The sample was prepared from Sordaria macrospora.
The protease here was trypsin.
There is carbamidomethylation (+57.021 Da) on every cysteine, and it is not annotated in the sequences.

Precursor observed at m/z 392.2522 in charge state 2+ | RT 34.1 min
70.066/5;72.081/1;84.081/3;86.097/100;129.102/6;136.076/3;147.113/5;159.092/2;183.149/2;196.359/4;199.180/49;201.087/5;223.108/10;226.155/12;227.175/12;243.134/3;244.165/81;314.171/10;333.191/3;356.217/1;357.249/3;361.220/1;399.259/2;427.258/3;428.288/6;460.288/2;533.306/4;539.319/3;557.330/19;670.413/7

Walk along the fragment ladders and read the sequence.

The precursor appears at m/z 392.2522 with charge 2+; its neutral mass is 782.490 Da.

Reading the y ions from the C-terminus, with water plus a proton (19.018) as the start:
y1 147.113: +128.095 = K
y2 244.165: +97.052 = P
y3 357.249: +113.084 = L/I
y4 428.288: +71.039 = A
y5 557.330: +129.042 = E
y6 670.413: +113.083 = L/I
From the last y ion up to MH+: 113.08 = L/I

Take a proton (1.007) as the start and read the b series from the N-terminus:
b2 227.175: +226.168 = a gap consistent with L/I + L/I
b3 356.217: +129.042 = E
b4 427.258: +71.041 = A
Mass difference, last b ion to MH+ minus H2O: 338.23 = residues not identified by this step

LLEAIPK is the matched peptide, and its calculated mass is 782.490 Da. Telling L from I takes more than these masses.

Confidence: very strong, 99%
Marked peaks: 70.066 (imm. P); 84.081 (imm. K-NH3); 86.097 (imm. L/I); 129.102 (y1-H2O); 147.113 (y1); 199.180 (a2); 201.087 (EA internal); 226.155 (y2-H2O); 227.175 (b2); 243.134 (LE internal); 244.165 (y2); 314.171 (LEA internal); 356.217 (b3); 357.249 (y3); 399.259 (a4); 427.258 (b4); 428.288 (y4); 539.319 (y5-H2O); 557.330 (y5); 670.413 (y6)